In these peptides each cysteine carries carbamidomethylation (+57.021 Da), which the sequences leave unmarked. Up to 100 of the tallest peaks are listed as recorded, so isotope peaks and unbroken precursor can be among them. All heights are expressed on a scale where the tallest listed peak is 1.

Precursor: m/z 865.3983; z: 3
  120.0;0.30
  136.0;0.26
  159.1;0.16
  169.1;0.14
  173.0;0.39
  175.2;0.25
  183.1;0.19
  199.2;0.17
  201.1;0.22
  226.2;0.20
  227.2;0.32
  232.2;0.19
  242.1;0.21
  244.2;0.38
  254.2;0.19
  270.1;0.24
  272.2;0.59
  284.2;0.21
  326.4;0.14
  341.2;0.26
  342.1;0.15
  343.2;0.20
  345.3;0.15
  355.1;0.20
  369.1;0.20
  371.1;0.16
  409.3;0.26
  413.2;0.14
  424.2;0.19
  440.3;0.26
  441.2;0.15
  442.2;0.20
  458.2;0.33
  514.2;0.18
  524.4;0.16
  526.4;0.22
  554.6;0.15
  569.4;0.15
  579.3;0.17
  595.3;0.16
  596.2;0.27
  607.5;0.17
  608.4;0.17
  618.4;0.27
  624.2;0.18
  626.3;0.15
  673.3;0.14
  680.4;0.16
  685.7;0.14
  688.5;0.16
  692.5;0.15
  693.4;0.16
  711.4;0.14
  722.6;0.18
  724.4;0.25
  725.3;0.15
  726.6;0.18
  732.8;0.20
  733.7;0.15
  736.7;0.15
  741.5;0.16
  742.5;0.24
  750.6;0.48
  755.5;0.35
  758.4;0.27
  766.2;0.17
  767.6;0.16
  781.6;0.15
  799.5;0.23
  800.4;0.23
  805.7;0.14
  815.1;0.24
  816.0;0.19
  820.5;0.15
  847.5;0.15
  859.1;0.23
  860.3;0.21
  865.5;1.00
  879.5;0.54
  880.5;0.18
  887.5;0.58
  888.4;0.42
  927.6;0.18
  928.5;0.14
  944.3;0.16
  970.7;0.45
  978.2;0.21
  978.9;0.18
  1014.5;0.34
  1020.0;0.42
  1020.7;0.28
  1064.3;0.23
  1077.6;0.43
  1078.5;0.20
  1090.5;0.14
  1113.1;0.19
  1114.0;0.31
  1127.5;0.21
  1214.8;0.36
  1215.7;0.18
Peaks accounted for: 175.2 (y1) | 232.2 (y2) | 345.3 (y3) | 618.4 (y5) | 755.5 (y6) | 927.6 (y8) | 1014.5 (y9) | 1127.5 (y10) | 1214.8 (y11) | 815.1 (y15²⁺) | 879.5 (y16²⁺) | 173.0 (b2) | 272.2 (b3) | 343.2 (b4) | 724.4 (b7) | 626.3 (b7-H3PO4) | 685.7 (b14-H3PO4²⁺) | 244.2 (a3) | 440.3 (b5-H2O or y4-H2O) | 458.2 (b5 or y4) | 725.3 (b7 13C) | 1215.7 (y11 13C)
Peptide call: DGVADVS(ph)IEDSVISLSGDHCIIGR
Estimated probability: 0.90
Other candidates: DGVADVSIEDS(ph)VISLSGDHCIIGR (0.10)
Positional isomers that this scan does not fully resolve.
Modified residues: phosphorylation on S7 | Monoisotopic mass: 2593.1731 Da | Intensity explained: 26% | Bond coverage: 15 of 23 | Precursor neutral mass: 2593.173 Da

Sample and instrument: The sample was sourced from Homo sapiens. The sample: material: fresh frozen brain tissue; clinical group: normal brain. Data were collected on Orbitrap Fusion Lumos. Fragments were measured at unit resolution, so match them within 0.5 m/z.